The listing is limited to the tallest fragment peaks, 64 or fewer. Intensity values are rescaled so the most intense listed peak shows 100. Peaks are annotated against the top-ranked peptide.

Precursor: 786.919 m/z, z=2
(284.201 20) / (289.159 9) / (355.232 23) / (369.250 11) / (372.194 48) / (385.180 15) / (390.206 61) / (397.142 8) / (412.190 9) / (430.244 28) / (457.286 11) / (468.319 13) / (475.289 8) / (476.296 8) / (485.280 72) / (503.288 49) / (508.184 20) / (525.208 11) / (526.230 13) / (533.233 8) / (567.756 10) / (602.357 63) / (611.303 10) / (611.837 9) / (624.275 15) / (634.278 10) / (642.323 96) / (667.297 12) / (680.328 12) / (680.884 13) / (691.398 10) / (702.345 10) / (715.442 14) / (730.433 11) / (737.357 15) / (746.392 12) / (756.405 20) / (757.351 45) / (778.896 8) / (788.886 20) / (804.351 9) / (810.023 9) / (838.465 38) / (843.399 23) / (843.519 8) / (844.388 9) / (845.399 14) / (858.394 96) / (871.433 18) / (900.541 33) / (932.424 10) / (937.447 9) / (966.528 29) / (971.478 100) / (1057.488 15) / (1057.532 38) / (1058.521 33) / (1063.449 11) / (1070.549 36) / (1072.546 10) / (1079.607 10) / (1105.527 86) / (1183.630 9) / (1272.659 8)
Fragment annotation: 525.208: y4, 624.275: y5 +V, 737.357: y6 +L, 937.447: y8 +AE, 1105.527: y10 +PA, 355.232: b4, 468.319: b5 +L, 508.184: y4-NH3
First choice: VLAALPAAELVQAC[Trioxidation]R (40%)
Precursor neutral mass: 1571.823 Da

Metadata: The sample comes from Homo sapiens. The sample: material: cerebral cortex; clinical group: chronic traumatic encephalopathy; extract: sarkosyl-insoluble fraction. Cleaved with trypsin. The instrument used was timsTOF Pro.